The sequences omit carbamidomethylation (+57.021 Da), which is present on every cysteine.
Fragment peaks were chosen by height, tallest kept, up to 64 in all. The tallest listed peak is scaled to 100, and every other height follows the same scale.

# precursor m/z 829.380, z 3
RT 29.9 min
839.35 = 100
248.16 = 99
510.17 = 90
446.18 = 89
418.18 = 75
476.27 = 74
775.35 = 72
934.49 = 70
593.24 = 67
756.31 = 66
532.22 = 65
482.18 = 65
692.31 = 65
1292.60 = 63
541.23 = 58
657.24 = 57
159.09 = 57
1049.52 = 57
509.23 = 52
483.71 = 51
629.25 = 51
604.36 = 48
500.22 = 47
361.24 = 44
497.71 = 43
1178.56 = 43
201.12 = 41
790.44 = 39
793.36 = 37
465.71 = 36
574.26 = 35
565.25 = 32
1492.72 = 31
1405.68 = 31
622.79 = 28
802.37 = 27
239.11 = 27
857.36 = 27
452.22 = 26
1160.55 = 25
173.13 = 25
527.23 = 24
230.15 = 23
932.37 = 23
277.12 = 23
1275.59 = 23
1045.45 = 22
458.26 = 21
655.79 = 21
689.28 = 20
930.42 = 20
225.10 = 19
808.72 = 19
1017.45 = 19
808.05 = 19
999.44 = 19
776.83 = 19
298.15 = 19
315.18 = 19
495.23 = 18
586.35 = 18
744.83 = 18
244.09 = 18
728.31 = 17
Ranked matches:
  (pyro)-QM(ox)GGHFVTHSLNEDGSWKDLTK (99%)
PTMs: cyclisation to pyroglutamate on the N-terminus and oxidation on M2
Chemical formula: C108H160N30O36S
Monoisotopic mass: 2485.1332 Da
Cleavages seen: 15 of 21
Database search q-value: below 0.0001
From protein: 3-methyl-2-oxobutanoate dehydrogenase (2-methylpropanoyl-transferring) (Fjoh_4512, A5FBA2)
Species: Flavobacterium johnsoniae
Precursor neutral mass: 2485.118 Da
Stretches of unproven order: Q1-H5, G15-S16, T21-K22
Peak labels:
- y2+ +TK, 248.16
- y3+ +L, 361.24
- y4+ +D, 476.27
- y5+ +K, 604.36
- y6+ +W, 790.44
- y8+ +GS, 934.49
- y9+ +D, 1049.52
- y10+ +E, 1178.56
- y11+ +N, 1292.60
- y12+ +L, 1405.68
- y13+ +S, 1492.72
- b5+, 510.17
- b6+ +F, 657.24
- b7+ +V, 756.31
- b8+ +T, 857.36
- b9++ +H, 497.71
- b10++ +S, 541.23
- b14++, 776.83
- y2-H2O+, 230.15
- y4-H2O+, 458.26
- y5-H2O+, 586.35
- y10-H2O+, 1160.55
- y11-NH3+, 1275.59
- b5-CH4SO+, 446.18
- b6-CH4SO+, 593.24
- b7-CH4SO+, 692.31
- b8-CH4SO+, 793.36
- b8-H2O+, 839.35
- b9-CH4SO+, 930.42
- b10-CH4SO+, 1017.45
- b10-H2O++, 532.22
- a5+, 482.18
- a6+, 629.25
- a7+, 728.31
- p-CH4SO+++, 808.05
- VT-CO internal, 173.13
- VT internal, 201.12
- HS internal, 225.10
- TH internal, 239.11
- NE internal, 244.09
- WK internal, 315.18
- immonium W, 159.09

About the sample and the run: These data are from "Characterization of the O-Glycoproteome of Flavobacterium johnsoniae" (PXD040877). The biological material was derived from Flavobacterium johnsoniae UW101. Recorded for this sample: strain: UW101; material: soluble fraction; extract: SDS-PAGE gel bands, trypsin digest. The protein sample was treated with trypsin for digestion. Source instrument: Orbitrap Fusion Lumos.